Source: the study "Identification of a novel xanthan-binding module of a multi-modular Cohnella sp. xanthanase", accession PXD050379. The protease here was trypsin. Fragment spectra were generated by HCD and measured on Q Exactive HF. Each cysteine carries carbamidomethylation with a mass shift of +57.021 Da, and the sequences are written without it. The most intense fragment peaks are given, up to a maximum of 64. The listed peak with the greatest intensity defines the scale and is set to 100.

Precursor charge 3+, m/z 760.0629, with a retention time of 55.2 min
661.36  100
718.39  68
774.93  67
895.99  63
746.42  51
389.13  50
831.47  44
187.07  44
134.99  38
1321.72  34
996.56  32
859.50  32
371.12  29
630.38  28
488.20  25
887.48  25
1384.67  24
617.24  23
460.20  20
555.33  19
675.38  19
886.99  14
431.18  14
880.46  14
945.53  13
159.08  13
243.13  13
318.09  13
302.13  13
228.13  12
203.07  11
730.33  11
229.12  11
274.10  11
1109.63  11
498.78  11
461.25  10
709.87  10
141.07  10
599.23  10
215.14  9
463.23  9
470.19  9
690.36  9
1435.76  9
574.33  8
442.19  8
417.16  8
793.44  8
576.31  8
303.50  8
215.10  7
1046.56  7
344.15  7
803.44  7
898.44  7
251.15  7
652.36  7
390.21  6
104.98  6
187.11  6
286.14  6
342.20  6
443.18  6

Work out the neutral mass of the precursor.
It comes to 2277.167 Da, via (m/z − 1.00728) × 3.

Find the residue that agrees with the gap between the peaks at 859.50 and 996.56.
A residue mass of 137.06, that of histidine (H), matches the observed gap of 137.06.

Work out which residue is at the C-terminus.
Arginine, symbol R.

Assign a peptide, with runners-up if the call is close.
ADSDVEILNPDLHIATLASGAR
Assignment confidence: 0.99

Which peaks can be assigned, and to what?
a_2+ = 159.08, b_2+ = 187.07, internal DV-CO = 187.11, internal DS = 203.07, internal DV = 215.10, internal TL = 215.14, internal LN = 228.13, internal VE = 229.12, internal EI = 243.13, internal LH = 251.15, b_3+ = 274.10, internal SDV = 302.13, internal DSD = 318.09, internal VEI = 342.20, internal DVE = 344.15, b_4-H2O+ = 371.12, b_4+ = 389.13, y_4+ = 390.21, internal DSDV = 417.16, internal SDVE = 431.18, a_5+ = 460.20, internal PDLH = 463.23, b_5-H2O+ = 470.19, b_5+ = 488.20, y_10++ = 498.78, y_11++ = 555.33, y_6+ = 574.33, internal PDLHI = 576.31, b_6-H2O+ = 599.23, b_6+ = 617.24, y_13-H2O++ = 652.36, y_13++ = 661.36, y_7+ = 675.38, y_14-NH3++ = 709.87, y_14++ = 718.39, b_7+ = 730.33, y_8+ = 746.42, y_15++ = 774.93, y_16++ = 831.47, y_9+ = 859.50, y_17-H2O++ = 886.99, y_17-NH3++ = 887.48, y_17++ = 895.99, y_18++ = 945.53, y_10+ = 996.56, y_20++ = 1046.56, y_11+ = 1109.63, y_13+ = 1321.72, y_14+ = 1435.76

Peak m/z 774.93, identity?
m/z 774.93 is identified as y_15++, representing the last 15 residues (LNPDLHIATLASGAR), charge 2+.

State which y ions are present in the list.
y4, y6, y7, y8, y9, y10, y11, y13, y14, y15, y16, y17, y18 and y20.

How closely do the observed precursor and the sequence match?
Theoretical m/z 760.0606; mass error +3.0 ppm.

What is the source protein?
DNA-directed RNA polymerase subunit alpha (rpoA, A0A3D9HUG4, Cohnella phaseoli), residues 114 to 135; the same sequence is also encoded elsewhere (other genes: 1).